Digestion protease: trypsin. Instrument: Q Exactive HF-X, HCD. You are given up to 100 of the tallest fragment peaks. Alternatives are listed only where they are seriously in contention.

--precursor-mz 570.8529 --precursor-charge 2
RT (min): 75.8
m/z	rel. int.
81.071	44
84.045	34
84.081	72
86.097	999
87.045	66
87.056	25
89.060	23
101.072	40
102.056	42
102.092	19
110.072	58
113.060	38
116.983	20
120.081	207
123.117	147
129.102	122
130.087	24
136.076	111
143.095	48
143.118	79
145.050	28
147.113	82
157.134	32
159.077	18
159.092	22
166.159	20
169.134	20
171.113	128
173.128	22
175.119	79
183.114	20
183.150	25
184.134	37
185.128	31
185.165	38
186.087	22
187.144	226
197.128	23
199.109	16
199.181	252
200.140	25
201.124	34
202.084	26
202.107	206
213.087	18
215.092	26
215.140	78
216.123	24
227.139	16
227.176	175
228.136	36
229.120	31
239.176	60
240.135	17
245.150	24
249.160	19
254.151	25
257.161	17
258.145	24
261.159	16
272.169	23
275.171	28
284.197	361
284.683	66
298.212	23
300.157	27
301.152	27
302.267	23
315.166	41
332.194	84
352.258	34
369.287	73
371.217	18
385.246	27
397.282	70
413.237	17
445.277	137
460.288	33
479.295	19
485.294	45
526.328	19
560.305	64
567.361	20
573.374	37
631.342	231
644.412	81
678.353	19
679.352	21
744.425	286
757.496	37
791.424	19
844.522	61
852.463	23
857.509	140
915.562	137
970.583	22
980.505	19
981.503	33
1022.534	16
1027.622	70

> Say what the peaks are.
y1 +K 147.11, y2 +Q 275.17, y3 +G 332.19, y4 +I 445.28, y5 +D 560.31, y6 +A 631.34, y7 +L 744.43, y8 +L 857.51, y10 +GL 1027.62, b2 +LG 171.11, b3 +L 284.20, b4 +L 397.28, y1-H2O 129.10, y1-NH3 130.09, y2-H2O 257.16, y2-NH3 258.15, y3-NH3 315.17, a2 143.12, a4 369.29, LA-CO internal 157.13, LA internal 185.13, GQ internal 186.09, DI-CO internal 201.12, DI internal 229.12, LAD internal 300.16, LLAD internal 413.24, immonium Q-NH3 84.05, immonium K-NH3 84.08, immonium L/I 86.10, immonium Q 101.07

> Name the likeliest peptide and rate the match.
LGLLLADIGQK (very high, 99%)
Probably mixed in: LLASLALVVSR, charge 2, m/z 571.37; its peaks: y1 175.12, b2 227.18, b3 298.21, b4 385.25, y4 460.29, y5 573.37, y6 644.41, y7 757.50, y8 844.52, y9 915.56